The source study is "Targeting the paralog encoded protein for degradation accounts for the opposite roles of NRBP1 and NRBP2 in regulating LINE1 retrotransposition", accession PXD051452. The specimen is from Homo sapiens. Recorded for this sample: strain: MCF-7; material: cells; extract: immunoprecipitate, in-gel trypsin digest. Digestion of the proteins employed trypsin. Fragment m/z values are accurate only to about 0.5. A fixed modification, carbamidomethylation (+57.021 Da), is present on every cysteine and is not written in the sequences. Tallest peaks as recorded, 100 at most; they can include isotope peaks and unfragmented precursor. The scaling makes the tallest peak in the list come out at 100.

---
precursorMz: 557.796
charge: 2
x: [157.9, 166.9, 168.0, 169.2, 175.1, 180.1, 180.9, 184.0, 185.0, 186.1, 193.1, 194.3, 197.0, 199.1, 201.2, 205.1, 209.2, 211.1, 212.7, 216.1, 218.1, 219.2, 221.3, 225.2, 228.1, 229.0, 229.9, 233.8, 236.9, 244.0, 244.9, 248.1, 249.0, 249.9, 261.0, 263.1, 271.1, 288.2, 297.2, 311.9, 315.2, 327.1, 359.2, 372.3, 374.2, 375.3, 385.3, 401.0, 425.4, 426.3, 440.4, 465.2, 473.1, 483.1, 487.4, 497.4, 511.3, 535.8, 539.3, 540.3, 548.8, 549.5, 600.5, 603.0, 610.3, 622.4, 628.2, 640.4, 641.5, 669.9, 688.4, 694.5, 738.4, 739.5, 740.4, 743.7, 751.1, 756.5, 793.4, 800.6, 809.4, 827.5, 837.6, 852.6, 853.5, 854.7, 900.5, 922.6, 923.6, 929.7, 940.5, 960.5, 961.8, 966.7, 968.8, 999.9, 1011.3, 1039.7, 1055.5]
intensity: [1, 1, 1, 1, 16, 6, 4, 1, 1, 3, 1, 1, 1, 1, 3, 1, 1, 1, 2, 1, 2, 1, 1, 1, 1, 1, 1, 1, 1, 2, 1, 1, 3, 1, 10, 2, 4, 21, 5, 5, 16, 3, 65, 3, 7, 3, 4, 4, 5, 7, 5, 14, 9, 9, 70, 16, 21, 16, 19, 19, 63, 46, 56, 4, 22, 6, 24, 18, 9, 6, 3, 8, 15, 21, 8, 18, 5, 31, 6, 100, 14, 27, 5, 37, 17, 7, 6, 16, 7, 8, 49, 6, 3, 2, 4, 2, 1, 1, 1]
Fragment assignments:
m/z 175.1: y1 +R
m/z 288.2: y2 +L
m/z 359.2: y3 +A
m/z 487.4: y4 +Q
m/z 600.5: y5 +L
m/z 743.7: y6 +E[Methyl]
m/z 800.6: y7 +G
m/z 401.0: y7^2+
m/z 929.7: y8 +E
m/z 465.2: y8^2+
m/z 186.1: b3 +GGA
m/z 315.2: b4 +E
m/z 628.2: b7 +GE[Methyl]L
m/z 756.5: b8 +Q
m/z 827.5: b9 +A
m/z 940.5: b10 +L
m/z 297.2: b4-18
m/z 497.4: b6-18
m/z 610.3: b7-18
m/z 738.4: b8-18
m/z 739.5: b8-17
m/z 809.4: b9-18
m/z 922.6: b10-18
m/z 548.8: precursor-18^2+
m/z 740.4: b8-17 isotope
Putative IDs: {"GGAEGE[Methyl]LQALR": 0.90}
Modified residues: methylation on E6 | Matched intensity: 64% | Cleavages seen: 8 of 10 | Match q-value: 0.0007 | Protein match: Plectin (PLEC, Q15149) | Organism: Homo sapiens | Neutral mass: 1113.577 Da | Residues whose order the peaks leave open: G1-A3